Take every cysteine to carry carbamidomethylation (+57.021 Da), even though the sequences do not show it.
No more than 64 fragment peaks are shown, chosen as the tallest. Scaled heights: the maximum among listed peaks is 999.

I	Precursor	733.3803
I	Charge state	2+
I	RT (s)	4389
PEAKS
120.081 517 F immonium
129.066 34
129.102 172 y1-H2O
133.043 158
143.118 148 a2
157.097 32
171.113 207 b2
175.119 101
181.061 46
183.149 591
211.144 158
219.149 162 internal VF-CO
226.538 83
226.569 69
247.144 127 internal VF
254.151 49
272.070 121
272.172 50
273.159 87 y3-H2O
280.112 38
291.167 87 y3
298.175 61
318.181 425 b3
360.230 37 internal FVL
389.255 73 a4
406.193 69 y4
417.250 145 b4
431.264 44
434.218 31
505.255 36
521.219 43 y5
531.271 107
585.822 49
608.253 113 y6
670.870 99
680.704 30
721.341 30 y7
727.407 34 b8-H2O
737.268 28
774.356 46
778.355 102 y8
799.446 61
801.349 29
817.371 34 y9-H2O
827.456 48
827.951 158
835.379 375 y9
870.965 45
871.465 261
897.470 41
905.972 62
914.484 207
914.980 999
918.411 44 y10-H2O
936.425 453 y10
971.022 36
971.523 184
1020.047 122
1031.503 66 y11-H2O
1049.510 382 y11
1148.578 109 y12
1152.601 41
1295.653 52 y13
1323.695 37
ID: AVFVLTGGLSDDGSK (99%)
Elemental formula: C64H104N16O23
Monoisotopic mass: 1464.7460 Da
Bond coverage: 11 of 14
Protein match: Carbohydrate family 9 binding domain-like (CBS1_04810, A0ABX5QRU5)
Protein's organism: Fervidobacterium changbaicum
Measured neutral mass: 1464.746 Da

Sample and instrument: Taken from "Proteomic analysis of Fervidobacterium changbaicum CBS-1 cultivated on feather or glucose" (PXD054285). The sample analysed here came from Fervidobacterium changbaicum. Conditions of this sample: strain: CBS-1; genome: CP026721. For digestion, trypsin was used. MS used: Orbitrap Exploris 480.